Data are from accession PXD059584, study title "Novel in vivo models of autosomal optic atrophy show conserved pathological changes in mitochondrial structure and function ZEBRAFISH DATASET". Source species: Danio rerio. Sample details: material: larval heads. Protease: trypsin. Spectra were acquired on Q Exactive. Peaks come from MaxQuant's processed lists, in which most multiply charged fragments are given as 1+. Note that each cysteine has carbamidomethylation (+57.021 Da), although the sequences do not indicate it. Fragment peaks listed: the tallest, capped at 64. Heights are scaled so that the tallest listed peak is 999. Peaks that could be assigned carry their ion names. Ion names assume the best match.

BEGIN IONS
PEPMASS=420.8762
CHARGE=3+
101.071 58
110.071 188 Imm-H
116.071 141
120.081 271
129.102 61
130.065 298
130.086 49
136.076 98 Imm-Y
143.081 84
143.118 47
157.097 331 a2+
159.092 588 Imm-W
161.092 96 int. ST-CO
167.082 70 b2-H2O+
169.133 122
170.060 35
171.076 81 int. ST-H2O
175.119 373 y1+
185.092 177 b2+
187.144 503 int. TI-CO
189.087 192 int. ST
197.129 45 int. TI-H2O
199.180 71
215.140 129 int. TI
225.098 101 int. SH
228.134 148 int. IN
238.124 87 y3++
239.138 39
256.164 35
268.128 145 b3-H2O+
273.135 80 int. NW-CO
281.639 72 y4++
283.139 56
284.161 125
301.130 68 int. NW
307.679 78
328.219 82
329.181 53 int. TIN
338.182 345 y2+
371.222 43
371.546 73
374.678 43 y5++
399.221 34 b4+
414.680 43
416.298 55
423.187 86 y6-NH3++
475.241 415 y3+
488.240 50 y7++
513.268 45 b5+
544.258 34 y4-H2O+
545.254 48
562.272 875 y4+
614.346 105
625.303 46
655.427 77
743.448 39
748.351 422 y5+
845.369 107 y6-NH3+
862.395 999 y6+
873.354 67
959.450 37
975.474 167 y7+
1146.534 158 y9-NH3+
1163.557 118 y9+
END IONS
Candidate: PSTINWSHYR, 99%
Modified residues: none
Formula: C57H81N17O16
Intensity explained: 77%
Bond coverage: 9 of 9
From protein: ATP synthase subunit d, mitochondrial (atp5pd, Q6PC77)
Location: 49-58
Observed mass: 1259.607 Da
Stretches of unproven order: none